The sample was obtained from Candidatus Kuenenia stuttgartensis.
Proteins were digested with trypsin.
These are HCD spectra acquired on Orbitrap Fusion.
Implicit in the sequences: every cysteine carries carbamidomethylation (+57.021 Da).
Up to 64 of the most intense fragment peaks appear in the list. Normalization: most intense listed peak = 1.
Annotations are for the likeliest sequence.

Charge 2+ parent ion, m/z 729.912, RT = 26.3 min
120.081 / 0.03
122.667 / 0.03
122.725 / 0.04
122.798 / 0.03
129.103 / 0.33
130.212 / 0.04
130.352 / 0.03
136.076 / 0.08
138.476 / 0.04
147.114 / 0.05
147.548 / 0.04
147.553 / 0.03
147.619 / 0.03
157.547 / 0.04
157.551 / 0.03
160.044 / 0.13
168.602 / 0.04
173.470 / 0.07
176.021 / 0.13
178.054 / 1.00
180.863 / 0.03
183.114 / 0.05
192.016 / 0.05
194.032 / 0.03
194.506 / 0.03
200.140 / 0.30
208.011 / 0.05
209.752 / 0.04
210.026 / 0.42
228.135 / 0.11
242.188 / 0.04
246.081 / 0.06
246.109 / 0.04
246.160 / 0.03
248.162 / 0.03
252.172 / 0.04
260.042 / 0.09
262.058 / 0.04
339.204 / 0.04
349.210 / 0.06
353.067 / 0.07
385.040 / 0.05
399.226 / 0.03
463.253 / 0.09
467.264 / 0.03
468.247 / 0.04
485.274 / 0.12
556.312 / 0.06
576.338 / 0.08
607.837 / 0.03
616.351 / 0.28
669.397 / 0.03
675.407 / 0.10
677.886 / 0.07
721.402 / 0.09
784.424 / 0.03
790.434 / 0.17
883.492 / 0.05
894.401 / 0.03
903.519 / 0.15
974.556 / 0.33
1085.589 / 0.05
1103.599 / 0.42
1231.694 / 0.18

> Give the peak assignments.
147.114 = y1, 248.162 = y2, 349.210 = y3, 463.253 = y4, 576.338 = y5, 675.407 = y6, 790.434 = y7, 903.519 = y8, 974.556 = y9, 1103.599 = y10, 1231.694 = y11, 616.351 = y11++, 228.135 = b2, 485.274 = b4, 556.312 = b5, 669.397 = b6, 784.424 = b7, 883.492 = b8, 129.103 = y1-H2O, 1085.589 = y10-H2O, 607.837 = y11-NH3++, 339.204 = b3-NH3, 467.264 = b4-H2O, 468.247 = b4-NH3, 200.140 = a2, 721.402 = prec-NH3++, 242.188 = LK internal, 399.226 = AIDV internal

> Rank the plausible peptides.
NLKEAIDVLNTTK (99%)